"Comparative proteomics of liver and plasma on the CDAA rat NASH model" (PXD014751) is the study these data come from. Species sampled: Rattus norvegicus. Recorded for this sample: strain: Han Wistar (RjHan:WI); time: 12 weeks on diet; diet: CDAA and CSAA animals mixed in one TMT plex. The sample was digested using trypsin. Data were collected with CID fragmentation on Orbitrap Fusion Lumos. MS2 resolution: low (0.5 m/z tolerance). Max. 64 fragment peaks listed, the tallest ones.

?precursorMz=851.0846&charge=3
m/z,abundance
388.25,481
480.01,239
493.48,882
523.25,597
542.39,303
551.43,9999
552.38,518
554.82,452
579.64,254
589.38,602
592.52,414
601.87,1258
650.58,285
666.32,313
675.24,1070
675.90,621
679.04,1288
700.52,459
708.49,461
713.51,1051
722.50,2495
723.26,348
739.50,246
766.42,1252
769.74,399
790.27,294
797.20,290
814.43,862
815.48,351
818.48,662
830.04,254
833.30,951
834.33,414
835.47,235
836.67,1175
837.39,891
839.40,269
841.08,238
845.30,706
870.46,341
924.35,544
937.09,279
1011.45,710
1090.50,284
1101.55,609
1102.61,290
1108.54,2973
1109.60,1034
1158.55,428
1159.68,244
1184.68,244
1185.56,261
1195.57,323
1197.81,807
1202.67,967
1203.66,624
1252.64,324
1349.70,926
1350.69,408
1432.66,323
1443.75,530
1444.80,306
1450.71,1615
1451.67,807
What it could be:
  [TMT6plex]-QRLETEDTPGSPSSASSVSSGSR: 98%
Modifications: a TMT 6/10/11-plex tag on the N-terminus
Molecular formula: C99[13C]4H172N31[15N]O43
Theoretical neutral mass: 2550.2361 Da
Precursor mass error: -1.6 ppm
Intensity explained: 70%
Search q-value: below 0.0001
Protein match: Lamin B2 (Lmnb2, D3ZLC1)
Protein positions: 437-459
Taxon: Rattus norvegicus
Observed mass: 2550.232 Da
Order not shown by the fragments: Q1-D7, S17-R23
Ions assigned:
766.42 → y8
837.39 → y9
1011.45 → y11
1108.54 → y12
554.82 → y12²⁺
1195.57 → y13
1252.64 → y14
1349.70 → y15
675.24 → y15²⁺
1450.71 → y16
1101.55 → b7
551.43 → b7²⁺
1202.67 → b8
601.87 → b8²⁺
679.04 → b10²⁺
1443.75 → b11
722.50 → b11²⁺
814.43 → b13²⁺
937.09 → b16²⁺
388.25 → y4-H2O
1090.50 → y12-H2O
1432.66 → y16-H2O
739.50 → b4-NH3
1184.68 → b8-H2O
713.51 → b11-H2O²⁺
1102.61 → b7 M+1
1109.60 → y12 M+1
1203.66 → b8 M+1
1350.69 → y15 M+1
1444.80 → b11 M+1
1451.67 → y16 M+1